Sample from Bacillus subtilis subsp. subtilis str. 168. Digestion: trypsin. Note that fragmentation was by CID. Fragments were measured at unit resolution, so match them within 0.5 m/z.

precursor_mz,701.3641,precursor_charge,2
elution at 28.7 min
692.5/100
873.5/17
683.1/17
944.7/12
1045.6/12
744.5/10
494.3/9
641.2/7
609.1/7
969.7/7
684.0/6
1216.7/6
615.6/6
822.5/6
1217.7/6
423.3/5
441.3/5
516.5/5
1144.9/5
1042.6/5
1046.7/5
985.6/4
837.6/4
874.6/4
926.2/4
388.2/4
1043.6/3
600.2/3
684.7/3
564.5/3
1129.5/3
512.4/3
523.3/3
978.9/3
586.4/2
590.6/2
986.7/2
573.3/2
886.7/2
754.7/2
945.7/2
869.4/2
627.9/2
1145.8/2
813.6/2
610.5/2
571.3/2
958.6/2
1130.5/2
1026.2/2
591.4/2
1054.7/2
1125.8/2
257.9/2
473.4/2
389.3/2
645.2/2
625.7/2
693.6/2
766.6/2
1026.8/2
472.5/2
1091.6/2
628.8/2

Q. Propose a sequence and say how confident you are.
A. QEVTAEEVNAALK, very high, 99%

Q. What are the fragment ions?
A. 441.3: b_4-17, 512.4: b_5-17, 516.5: y_5, 615.6: y_6, 692.5: parent-18^2, 744.5: y_7, 873.5: y_8, 874.6: y_8 iso1, 886.7: b_8, 944.7: y_9, 945.7: y_9 iso1, 1045.6: y_10, 1046.7: y_10 iso1, 1054.7: b_10-17, 1144.9: y_11, 1145.8: y_11 iso1

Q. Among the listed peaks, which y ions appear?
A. y5, y6, y7, y8, y9, y10 and y11.